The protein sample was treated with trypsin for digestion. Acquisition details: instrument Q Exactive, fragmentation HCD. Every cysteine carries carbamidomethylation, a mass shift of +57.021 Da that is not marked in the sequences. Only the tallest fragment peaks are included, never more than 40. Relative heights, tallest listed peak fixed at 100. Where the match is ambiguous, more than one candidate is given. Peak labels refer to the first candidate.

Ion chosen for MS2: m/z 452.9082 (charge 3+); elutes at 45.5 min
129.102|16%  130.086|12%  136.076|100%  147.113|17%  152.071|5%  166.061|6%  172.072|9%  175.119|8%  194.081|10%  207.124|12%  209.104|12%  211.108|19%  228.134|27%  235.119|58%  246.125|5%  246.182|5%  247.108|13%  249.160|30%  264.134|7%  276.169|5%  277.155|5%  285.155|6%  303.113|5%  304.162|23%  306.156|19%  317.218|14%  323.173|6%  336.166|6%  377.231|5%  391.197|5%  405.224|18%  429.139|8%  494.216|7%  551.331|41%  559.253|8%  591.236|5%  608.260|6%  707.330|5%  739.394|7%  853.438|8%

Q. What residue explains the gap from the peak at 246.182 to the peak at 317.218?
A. The separation is 71.036, consistent with alanine (A) at residue mass 71.037.

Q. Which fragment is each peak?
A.
- y1, 147.113
- y2, 246.182
- y3, 317.218
- y5, 551.331
- y5^2, 276.169
- y7, 739.394
- y8, 853.438
- b2, 228.134
- b3, 391.197
- y1-H2O, 129.102
- y1-NH3, 130.086
- b2-NH3, 211.108
- internal NG, 172.072
- internal PH-CO, 207.124
- internal HA, 209.104
- internal PH, 235.119
- internal YL-CO, 249.160
- internal YL, 277.155
- internal LNG, 285.155
- internal NGM, 303.113
- internal PHA, 306.156
- internal PHAV, 405.224
- imm Y, 136.076

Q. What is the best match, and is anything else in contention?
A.
1) VQYLNGMPHAVK 99%

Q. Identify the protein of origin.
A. Flagellar filament outer layer protein FlaA, putative (TDE_1408, Q73MU9), residues 64 to 75.

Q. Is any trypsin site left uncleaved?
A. Missed cleavages: none.

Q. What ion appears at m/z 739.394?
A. The peak at m/z 739.394 is y7: the last 7 residues (GMPHAVK), charge 1+.

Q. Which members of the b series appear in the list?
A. b2 and b3.